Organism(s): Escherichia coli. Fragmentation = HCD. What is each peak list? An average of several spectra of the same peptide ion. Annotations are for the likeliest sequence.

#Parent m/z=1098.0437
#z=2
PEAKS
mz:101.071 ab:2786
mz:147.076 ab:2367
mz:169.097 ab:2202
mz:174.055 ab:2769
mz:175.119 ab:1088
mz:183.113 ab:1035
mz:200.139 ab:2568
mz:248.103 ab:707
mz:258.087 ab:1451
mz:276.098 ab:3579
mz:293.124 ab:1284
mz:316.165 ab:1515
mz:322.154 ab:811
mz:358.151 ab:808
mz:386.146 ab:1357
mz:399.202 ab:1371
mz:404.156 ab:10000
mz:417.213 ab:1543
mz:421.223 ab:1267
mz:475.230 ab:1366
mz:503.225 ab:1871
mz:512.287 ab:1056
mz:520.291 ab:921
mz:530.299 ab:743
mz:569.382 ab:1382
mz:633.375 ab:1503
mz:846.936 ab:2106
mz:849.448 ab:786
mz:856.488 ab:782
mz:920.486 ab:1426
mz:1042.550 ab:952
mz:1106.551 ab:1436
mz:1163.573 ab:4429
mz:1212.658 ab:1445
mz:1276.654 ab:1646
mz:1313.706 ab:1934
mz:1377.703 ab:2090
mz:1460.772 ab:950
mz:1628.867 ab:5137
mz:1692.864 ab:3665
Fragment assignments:
| m/z | ion |
|---|---|
| 175.119 | y1 |
| 322.154 | y2 |
| 421.223 | y3 |
| 520.291 | y4 |
| 633.375 | y5 |
| 849.448 | y7 |
| 920.486 | y8 |
| 1106.551 | y10 |
| 1163.573 | y11 |
| 1276.654 | y12 |
| 1377.703 | y13 |
| 1692.864 | y16 |
| 846.936 | y16^2 |
| 276.098 | b2 |
| 404.156 | b3 |
| 503.225 | b4 |
| 569.382 | y5-64 |
| 856.488 | y8-64 |
| 1042.550 | y10-64 |
| 1212.658 | y12-64 |
| 1313.706 | y13-64 |
| 1460.772 | y14-64 |
| 1628.867 | y16-64 |
| 258.087 | b2-18 |
| 386.146 | b3-18 |
| 248.103 | a2 |
| 475.230 | a4 |
| 169.097 | int(PA) |
| 316.165 | int(PAF) |
| 417.213 | int(PAFT) |
| 530.299 | int(PAFTL) |
| 101.071 | Imm-Q |
Proposed peptide: GW[Dioxidation]QVPAFTLGGEATDIVVM[Oxidation]R
Probability correct: 99%
Next best: none
PTMs: dioxidation on W2 and oxidation on M19
Monoisotopic mass: 2194.0729 Da
Matched intensity: 83%
Residues the ladder does not order: G1-W2, P5-F7, G11-E12, T14-D15